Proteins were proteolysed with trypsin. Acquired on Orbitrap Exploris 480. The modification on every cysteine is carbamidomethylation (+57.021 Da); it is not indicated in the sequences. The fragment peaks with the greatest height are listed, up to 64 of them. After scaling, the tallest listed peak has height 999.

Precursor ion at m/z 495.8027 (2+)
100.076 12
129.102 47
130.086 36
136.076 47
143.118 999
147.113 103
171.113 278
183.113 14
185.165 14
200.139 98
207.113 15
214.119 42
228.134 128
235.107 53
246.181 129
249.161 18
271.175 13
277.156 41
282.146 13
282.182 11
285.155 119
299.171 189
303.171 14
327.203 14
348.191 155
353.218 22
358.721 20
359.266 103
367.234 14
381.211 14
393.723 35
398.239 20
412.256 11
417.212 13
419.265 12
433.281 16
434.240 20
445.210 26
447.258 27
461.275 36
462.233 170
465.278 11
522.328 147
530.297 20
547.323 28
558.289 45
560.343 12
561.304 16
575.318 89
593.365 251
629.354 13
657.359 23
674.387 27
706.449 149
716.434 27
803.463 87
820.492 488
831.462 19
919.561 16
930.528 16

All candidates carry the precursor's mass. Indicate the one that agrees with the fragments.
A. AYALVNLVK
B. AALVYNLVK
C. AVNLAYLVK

Option C.

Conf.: very strong, 99%
Peak identities: 129.102 y1-H2O | 130.086 y1-NH3 | 136.076 imm Y | 143.118 a2 | 147.113 y1 | 171.113 b2 | 200.139 internal NL-CO | 207.113 internal AY-CO | 214.119 internal VN | 228.134 internal NL | 235.107 internal AY | 246.181 y2 | 249.161 internal YL-CO | 277.156 internal YL | 285.155 b3 | 299.171 internal NLA | 327.203 internal VNL | 348.191 internal LAY | 359.266 y3 | 381.211 b4-NH3 | 398.239 b4 | 447.258 internal AYLV | 461.275 internal LAYL | 462.233 internal NLAY | 522.328 y4 | 593.365 y5 | 706.449 y6 | 803.463 y7-NH3 | 820.492 y7 | 919.561 y8